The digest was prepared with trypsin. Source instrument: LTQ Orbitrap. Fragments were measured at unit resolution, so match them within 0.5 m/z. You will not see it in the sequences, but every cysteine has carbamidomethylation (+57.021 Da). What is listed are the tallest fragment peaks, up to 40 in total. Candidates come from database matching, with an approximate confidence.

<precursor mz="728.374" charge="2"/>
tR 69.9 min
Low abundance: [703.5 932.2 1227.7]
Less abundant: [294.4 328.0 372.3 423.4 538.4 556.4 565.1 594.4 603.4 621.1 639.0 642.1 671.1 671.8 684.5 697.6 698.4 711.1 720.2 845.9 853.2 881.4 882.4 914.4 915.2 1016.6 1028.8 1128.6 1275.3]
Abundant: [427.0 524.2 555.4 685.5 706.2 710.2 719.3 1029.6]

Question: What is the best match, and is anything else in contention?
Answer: VDLVDENFTELR[+6.0201] [firm]

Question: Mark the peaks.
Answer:
294.4: y2
328.0: b3
423.4: y3
427.0: b4
524.2: y4
671.1: b6 or y5
719.3: precursor-H2O 2+
914.4: y7
932.2: b8
1029.6: y8
1128.6: y9
1275.3: b11

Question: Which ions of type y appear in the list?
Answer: y2, y3, y4, y7, y8 and y9.

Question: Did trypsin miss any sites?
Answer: None were missed.

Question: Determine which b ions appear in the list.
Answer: b3, b4, b8 and b11.

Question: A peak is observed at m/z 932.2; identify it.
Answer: The ion b8 gives the peak at m/z 932.2; it corresponds to the first 8 residues (VDLVDENF), charge 1+.